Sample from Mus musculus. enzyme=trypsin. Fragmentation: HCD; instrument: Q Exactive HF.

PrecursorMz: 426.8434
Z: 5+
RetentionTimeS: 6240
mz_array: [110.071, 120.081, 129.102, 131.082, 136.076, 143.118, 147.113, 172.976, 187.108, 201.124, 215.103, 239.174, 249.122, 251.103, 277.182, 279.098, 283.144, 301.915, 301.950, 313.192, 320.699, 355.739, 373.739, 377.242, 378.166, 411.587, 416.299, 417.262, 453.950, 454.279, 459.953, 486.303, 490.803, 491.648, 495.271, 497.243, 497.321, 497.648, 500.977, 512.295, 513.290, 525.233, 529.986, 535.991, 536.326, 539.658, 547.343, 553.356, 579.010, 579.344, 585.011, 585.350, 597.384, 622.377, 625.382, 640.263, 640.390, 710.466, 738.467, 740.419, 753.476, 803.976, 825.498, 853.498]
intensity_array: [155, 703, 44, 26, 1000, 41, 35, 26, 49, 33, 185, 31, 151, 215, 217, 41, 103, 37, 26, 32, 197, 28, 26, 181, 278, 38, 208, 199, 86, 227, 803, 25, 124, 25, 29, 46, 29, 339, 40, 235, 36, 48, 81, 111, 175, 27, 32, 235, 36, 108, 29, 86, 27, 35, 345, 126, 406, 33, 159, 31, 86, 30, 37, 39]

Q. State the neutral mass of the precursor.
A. 2129.181 Da [(m/z − 1.00728) × 5].

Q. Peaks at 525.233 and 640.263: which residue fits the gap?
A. The step is 115.030; aspartate (D) has residue mass 115.027 and matches it.

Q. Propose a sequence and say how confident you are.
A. {"VDYFDLQRLGGLLSHLRK": "99%"}

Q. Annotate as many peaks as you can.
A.
* 147.113 = y1
* 416.299 = y3
* 553.356 = y4
* 277.182 = y4^2+
* 640.390 = y5
* 320.699 = y5^2+
* 753.476 = y6
* 377.242 = y6^2+
* 490.803 = y9^2+
* 547.343 = y10^2+
* 417.262 = y11^3+
* 459.953 = y12^3+
* 497.648 = y13^3+
* 535.991 = y14^3+
* 585.011 = y15^3+
* 215.103 = b2
* 378.166 = b3
* 525.233 = b4
* 640.263 = b5
* 129.102 = y1-18
* 536.326 = y4-17
* 622.377 = y5-18
* 187.108 = a2
* 497.243 = a4
* 201.124 = int LS
* 251.103 = int DY-28
* 279.098 = int DY
* 110.071 = immonium H
* 120.081 = immonium F
* 136.076 = immonium Y

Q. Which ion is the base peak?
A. The ion at m/z 136.076 is immonium Y, corresponding to the immonium ion of tyrosine.

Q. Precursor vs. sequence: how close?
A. Referenced to the computed m/z of 426.8422, the error is +2.8 ppm.

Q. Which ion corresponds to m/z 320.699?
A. The peak at m/z 320.699 is assigned to y5^2+, which represents the last 5 residues (SHLRK), charge 2+.